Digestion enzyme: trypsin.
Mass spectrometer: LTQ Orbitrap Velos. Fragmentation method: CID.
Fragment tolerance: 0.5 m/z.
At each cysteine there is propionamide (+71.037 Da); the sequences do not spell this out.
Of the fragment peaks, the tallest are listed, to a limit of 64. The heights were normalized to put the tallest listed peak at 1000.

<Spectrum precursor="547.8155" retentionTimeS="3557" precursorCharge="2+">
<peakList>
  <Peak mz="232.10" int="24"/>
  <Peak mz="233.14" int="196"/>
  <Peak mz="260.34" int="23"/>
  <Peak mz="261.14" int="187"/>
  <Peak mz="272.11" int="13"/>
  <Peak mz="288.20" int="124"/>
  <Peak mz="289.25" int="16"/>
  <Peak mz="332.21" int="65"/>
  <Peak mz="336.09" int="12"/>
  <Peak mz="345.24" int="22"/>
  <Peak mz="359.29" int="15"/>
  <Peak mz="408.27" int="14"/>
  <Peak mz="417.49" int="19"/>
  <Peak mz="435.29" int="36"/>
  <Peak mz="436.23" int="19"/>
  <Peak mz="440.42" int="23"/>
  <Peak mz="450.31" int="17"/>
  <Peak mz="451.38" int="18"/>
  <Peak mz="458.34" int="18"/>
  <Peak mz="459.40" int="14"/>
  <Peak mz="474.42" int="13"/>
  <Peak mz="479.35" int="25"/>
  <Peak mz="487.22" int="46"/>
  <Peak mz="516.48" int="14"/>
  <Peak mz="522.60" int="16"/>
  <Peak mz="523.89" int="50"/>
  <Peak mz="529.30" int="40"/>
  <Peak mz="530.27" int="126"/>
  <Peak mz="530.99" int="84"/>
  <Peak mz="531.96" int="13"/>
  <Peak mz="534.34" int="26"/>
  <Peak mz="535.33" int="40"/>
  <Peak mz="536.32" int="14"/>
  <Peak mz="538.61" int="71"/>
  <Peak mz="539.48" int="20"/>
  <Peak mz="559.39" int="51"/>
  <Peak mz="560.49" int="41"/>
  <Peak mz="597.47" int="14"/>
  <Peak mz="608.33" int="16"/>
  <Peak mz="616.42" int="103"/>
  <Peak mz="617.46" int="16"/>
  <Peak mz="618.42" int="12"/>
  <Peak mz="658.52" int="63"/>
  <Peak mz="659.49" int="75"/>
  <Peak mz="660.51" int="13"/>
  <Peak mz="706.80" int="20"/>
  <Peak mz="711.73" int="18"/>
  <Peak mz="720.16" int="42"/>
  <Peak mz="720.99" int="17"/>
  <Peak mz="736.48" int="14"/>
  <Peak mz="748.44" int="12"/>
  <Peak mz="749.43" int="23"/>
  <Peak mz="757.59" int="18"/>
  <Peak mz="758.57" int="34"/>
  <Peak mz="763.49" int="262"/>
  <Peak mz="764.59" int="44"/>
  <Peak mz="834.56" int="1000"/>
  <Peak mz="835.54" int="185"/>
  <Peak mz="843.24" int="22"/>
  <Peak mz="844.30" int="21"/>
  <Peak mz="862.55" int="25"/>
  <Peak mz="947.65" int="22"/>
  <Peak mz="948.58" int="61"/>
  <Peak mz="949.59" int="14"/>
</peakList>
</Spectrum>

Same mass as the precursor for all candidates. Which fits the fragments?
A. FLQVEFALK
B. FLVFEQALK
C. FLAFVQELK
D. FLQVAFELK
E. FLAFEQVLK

Pick E, FLAFEQVLK.

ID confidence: 0.99
Fragment ions: a2 (233.14) | y2 (260.34) | b2 (261.14) | b3 (332.21) | b4 (479.35) | y5 (616.42) | y5 13C (617.46) | y6 (763.49) | y6 13C (764.59) | y7 (834.56) | y8 (947.65) | b8 (948.58) | b8 13C (949.59)